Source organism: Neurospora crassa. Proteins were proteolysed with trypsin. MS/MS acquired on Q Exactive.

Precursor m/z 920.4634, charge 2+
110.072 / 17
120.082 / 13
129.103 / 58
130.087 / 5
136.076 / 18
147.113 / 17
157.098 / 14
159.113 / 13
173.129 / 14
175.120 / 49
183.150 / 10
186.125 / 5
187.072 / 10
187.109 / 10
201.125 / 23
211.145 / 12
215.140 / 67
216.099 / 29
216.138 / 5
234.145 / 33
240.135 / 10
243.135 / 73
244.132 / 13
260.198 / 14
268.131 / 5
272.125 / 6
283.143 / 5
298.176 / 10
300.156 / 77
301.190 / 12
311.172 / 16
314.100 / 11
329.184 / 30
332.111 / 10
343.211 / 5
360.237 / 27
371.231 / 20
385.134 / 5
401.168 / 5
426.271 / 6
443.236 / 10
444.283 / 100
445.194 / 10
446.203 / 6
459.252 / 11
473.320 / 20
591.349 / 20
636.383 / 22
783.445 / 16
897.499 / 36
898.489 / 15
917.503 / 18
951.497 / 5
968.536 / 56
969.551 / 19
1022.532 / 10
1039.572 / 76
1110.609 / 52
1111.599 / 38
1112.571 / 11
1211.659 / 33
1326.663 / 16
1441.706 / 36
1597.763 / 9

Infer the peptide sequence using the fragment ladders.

Precursor m/z 920.4634, charge 2+, neutral mass 1838.912 Da.

In the y series, reading runs from the C-terminus and begins at water plus a proton (19.018):
y1 175.120: +156.102 = R
y3 360.237: +185.117 = tentatively G + K, order unknown
y4 473.320: +113.083 = L/I
y5 636.383: +163.063 = Y
y6 783.445: +147.062 = F
y7 897.499: +114.054 = N
y8 968.536: +71.037 = A
y9 1039.572: +71.036 = A
y10 1110.609: +71.037 = A
y11 1211.659: +101.050 = T
y13 1441.706: +230.047 = tentatively D + D
End of the y ladder to MH+: 398.21 = a gap, left open

b-ion series, N-terminus onward, starting at 1.007 (a proton):
b2 243.135: +242.128 = tentatively E + L/I, or K + N, order unknown
b3 300.156: +57.021 = G

b 300.156 plus y 1441.706 differs from the neutral mass plus two protons by 99.06 = V

These singly charged ions give only part of the sequence: [242.128 Da]GV[230.047 Da]TAAANFYL[185.117 Da]R. L = Leu or Ile.

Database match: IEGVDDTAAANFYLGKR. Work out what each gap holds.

242.128 = IE (calculated 242.127)
230.047 = DD (calculated 230.054)
185.117 = GK (calculated 185.116)
Total: 1838.916 Da calculated, 1838.912 Da from the precursor.

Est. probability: 0.99
Peak labels: y1 175.12 | y3 360.24 | y4 473.32 | y5 636.38 | y6 783.45 | y7 897.50 | y8 968.54 | y9 1039.57 | y10 1110.61 | y11 1211.66 | y13 1441.71 | b2 243.14 | b3 300.16 | y3-NH3 343.21 | y8-NH3 951.50 | a2 215.14 | internal GV-CO 129.10 | internal GV 157.10 | internal GK 186.13 | internal EG 187.07 | internal TAA 244.13 | internal GVD 272.13 | internal DDT-H2O 314.10 | internal DDT 332.11 | internal EGVD 401.17 | imm. F 120.08 | imm. Y 136.08